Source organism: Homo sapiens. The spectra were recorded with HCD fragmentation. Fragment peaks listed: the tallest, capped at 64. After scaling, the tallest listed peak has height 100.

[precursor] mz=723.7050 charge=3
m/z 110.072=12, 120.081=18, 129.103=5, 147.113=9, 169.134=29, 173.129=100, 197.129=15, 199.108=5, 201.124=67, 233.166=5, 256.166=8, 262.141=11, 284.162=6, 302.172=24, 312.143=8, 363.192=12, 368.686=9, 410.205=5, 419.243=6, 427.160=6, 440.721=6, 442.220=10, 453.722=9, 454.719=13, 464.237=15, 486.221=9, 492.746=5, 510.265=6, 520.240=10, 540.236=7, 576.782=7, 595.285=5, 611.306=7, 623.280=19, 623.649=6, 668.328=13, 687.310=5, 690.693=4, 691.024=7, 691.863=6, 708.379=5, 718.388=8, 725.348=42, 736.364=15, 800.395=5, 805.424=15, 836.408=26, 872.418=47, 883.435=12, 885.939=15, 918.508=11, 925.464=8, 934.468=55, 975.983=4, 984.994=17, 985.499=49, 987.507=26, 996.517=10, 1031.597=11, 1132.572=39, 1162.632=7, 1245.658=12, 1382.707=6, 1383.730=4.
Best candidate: SLTPVSSDHLFLFGGFTTDK (99%)
PTMs: none | Molecular formula: C100H149N23O31 | Calculated mass: 2168.0790 Da | Precursor mass error: +6.5 ppm | Matched intensity: 74% | Bond coverage: 16 of 19 | Species: Homo sapiens | Measured neutral mass: 2168.093 Da | Order taken from the database: S1-L2, S6-D8
What each peak is:
m/z 110.072=12 (imm. H), 120.081=18 (imm. F), 129.103=5 (y1-H2O), 147.113=9 (y1), 169.134=29 (PV-CO internal), 173.129=100 (a2), 197.129=15 (PV internal), 199.108=5 (TP internal), 201.124=67 (b2), 233.166=5 (?), 256.166=8 (?), 262.141=11 (y2), 284.162=6 (b3-H2O), 302.172=24 (b3), 312.143=8 (?), 363.192=12 (y3), 368.686=9 (?), 410.205=5 (?), 419.243=6 (?), 427.160=6 (SSDH internal), 440.721=6 (?), 442.220=10 (?), 453.722=9 (b9-H2O++), 454.719=13 (?), 464.237=15 (y4), 486.221=9 (PVSSD internal), 492.746=5 (?), 510.265=6 (b10-H2O++), 520.240=10 (?), 540.236=7 (?), 576.782=7 (?), 595.285=5 (?), 611.306=7 (y5), 623.280=19 (PVSSDH internal), 623.649=6 (?), 668.328=13 (y6), 687.310=5 (?), 690.693=4 (?), 691.024=7 (?), 691.863=6 (y12++), 708.379=5 (?), 718.388=8 (?), 725.348=42 (y7), 736.364=15 (?), 800.395=5 (?), 805.424=15 (?), 836.408=26 (y15++), 872.418=47 (y8), 883.435=12 (?), 885.939=15 (y16++), 918.508=11 (?), 925.464=8 (y17-H2O++), 934.468=55 (y17++), 975.983=4 (y18-H2O++), 984.994=17 (y18++), 985.499=49 (y9), 987.507=26 (?), 996.517=10 (?), 1031.597=11 (?), 1132.572=39 (y10), 1162.632=7 (?), 1245.658=12 (y11), 1382.707=6 (y12), 1383.730=4 (?).